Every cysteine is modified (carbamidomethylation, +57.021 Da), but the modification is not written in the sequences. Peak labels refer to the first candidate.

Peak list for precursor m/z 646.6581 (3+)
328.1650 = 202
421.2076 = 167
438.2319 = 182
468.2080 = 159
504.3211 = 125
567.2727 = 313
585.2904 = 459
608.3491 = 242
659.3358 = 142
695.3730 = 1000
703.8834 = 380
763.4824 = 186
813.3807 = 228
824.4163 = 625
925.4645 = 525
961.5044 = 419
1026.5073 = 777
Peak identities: 438.2319 is y3+, 608.3491 is y5+, 695.3730 is y6+, 824.4163 is y7+, 925.4645 is y8+, 1026.5073 is y9+, 585.2904 is b5+, 813.3807 is b7+, 421.2076 is y3-NH3+, 468.2080 is b4-H2O+, 567.2727 is b5-H2O+
Peptide: ELENVPMVTTESGLQYK (confidence 0.99)
Intensity explained: 76%; Bonds covered: 8 of 16

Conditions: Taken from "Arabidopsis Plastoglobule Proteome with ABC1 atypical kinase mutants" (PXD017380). The analysed material came from Arabidopsis thaliana. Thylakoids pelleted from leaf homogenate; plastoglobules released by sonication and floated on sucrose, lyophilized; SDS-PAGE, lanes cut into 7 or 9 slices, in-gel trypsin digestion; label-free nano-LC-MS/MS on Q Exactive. Sample conditions: strain: Col-0; time: 2.5 weeks growth; medium: soil, 16 hour photoperiod. Digest: trypsin. These spectra were measured on Q Exactive.